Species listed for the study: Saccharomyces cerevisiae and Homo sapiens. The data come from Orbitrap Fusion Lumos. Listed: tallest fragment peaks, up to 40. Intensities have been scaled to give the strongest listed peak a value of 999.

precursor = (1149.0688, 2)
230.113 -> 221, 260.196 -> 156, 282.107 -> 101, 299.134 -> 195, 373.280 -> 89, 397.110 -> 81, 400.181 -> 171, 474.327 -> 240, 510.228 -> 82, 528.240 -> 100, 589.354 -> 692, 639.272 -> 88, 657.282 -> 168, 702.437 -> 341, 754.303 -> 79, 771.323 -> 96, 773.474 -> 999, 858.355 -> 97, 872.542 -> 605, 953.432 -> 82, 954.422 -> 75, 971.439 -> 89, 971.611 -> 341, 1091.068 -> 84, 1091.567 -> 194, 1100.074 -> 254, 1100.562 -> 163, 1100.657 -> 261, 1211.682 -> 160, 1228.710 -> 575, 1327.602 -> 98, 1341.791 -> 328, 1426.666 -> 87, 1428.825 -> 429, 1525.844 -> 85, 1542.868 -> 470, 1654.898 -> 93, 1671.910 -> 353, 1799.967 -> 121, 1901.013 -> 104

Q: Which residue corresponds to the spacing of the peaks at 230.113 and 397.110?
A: gap=166.997; residue=serine (S) with phosphorylation; residue mass=166.998

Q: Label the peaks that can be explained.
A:
- 260.196: y2
- 373.280: y3
- 474.327: y4
- 589.354: y5
- 702.437: y6
- 773.474: y7
- 872.542: y8
- 971.611: y9
- 1100.657: y10
- 1228.710: y11
- 1341.791: y12
- 1428.825: y13
- 1542.868: y14
- 1671.910: y15
- 1799.967: y16
- 1901.013: y17
- 230.113: b2
- 397.110: b3
- 1211.682: y11-NH3
- 1525.844: y14-NH3
- 1654.898: y15-NH3
- 299.134: b3-H3PO4
- 400.181: b4-H3PO4
- 528.240: b5-H3PO4
- 657.282: b6-H3PO4
- 771.323: b7-H3PO4
- 858.355: b8-H3PO4
- 971.439: b9-H3PO4
- 1327.602: b12-H3PO4
- 1426.666: b13-H3PO4
- 1100.074: precursor-H3PO4^2+
- 1100.562: precursor-H3PO4^2+ M+1

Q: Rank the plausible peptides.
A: TQS[Phospho]TQENSLQEVVAIDTLLK
Estimated confidence: 90%
Could also be: T[Phospho]QSTQENSLQEVVAIDTLLK 5%
The fragments leave the site open.